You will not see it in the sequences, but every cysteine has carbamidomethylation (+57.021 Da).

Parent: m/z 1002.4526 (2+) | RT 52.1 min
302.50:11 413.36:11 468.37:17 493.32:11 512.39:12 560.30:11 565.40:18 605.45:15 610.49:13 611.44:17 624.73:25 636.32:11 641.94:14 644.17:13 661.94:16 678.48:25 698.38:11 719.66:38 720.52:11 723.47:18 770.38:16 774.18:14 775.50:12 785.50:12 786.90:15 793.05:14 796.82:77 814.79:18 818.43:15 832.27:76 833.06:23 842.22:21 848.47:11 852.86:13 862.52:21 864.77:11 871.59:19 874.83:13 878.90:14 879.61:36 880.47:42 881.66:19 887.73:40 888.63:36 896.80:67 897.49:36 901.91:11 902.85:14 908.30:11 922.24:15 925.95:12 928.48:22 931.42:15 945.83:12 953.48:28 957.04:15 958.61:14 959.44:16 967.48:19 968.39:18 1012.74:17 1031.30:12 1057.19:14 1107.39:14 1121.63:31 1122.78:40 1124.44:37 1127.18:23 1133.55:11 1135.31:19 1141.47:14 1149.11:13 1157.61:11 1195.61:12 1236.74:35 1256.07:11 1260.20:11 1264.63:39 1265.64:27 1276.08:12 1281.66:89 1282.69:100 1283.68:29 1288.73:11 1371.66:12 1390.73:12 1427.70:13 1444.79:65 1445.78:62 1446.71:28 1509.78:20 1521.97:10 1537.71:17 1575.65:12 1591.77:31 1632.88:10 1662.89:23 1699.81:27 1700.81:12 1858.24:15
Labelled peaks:
468.37  y4
605.45  y5
879.61  y7
1121.63  y9
1281.66  y10
1444.79  y11
1591.77  y12
796.82  y12^2
1662.89  y13
832.27  y13^2
896.80  y14^2
413.36  b4
560.30  b5
723.47  b6
1699.81  b13
1264.63  y10-17
1427.70  y11-17
1265.64  y10-17 iso1
1445.78  y11 iso1
1700.81  b13 iso1
Top hit: VIEAFYCELCNHYSAK
Chance of being right: 0.99
Precursor mass error: -0.5 ppm
Explained intensity: 33%
Bond coverage: 10 of 15
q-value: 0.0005
Protein: Ciz1 zinc finger protein, isoform A (Ciz1, Q9VT61)
Location: 668-683
Stretches of unproven order: V1-I2, E8-L9, C10-N11, S14-K16

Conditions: The sample was taken from Drosophila melanogaster. Conditions of this sample: strain: S2; material: cells, immunoprecipitated gel band. The enzyme used for digestion was trypsin. Run on LTQ Orbitrap Elite, fragmented with CID. Low-resolution MS/MS; allow 0.5 m/z on fragment masses.